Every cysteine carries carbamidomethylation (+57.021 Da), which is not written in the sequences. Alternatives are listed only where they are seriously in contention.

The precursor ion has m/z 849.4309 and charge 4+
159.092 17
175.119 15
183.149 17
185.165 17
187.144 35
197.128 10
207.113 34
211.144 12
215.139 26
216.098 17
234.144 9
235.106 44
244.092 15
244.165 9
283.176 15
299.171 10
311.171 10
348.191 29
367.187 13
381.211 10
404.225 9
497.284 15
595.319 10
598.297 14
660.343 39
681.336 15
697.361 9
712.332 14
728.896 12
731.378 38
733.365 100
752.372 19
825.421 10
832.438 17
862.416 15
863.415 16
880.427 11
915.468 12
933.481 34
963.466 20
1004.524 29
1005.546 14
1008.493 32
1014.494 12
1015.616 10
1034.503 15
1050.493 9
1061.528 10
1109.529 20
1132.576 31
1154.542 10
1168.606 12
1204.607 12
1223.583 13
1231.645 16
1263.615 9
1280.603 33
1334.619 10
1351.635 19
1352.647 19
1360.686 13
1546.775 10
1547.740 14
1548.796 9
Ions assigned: 159.092: immonium W, 175.119: y(1), 187.144: a(2), 197.128: b(2)-18, 215.139: b(2), 283.176: int. PGK, 299.171: int. VQA, 311.171: b(3)-18, 367.187: y(6)^2, 404.225: y(3), 598.297: int. PGKWE, 697.361: int. PGKWEV, 733.365: y(6), 832.438: y(7), 915.468: y(8)-18, 933.481: y(8), 1004.524: y(9), 1109.529: b(10)-17, 1132.576: y(10), 1231.645: y(11), 1360.686: y(12), 1546.775: y(13)
Putative IDs:
#1 ITNEEALAFHLEPTPGKWEVQATVPMTTQR (fairly confident)
Modified residues: none
Backbone bonds with an ion: 11 of 29
From protein: NADP-dependent malic enzyme (maeB, Q5LWG9)
Protein positions: 6-35
Protein's organism: Ruegeria pomeroyi
Observed mass: 3393.694 Da
Residues whose order the peaks leave open: I1-T2, N3-K17, P25-T27, T28-Q29
Likely also present: SFLAGNTGAQAGGWFSK (2+, m/z 849.91): 234.144: y(2), 235.106: b(2), 348.191: b(3), 381.211: y(3), 681.336: y(6), 752.372: y(7), 880.427: y(8), 1008.493: y(10), 1223.583: y(12), 1280.603: y(13), 1351.635: y(14)

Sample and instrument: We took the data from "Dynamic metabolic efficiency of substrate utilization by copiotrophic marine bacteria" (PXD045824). Species listed for the study: Alteromonas macleodii and Ruegeria pomeroyi DSS-3. The digesting enzyme was trypsin. The instrument used was Orbitrap Fusion.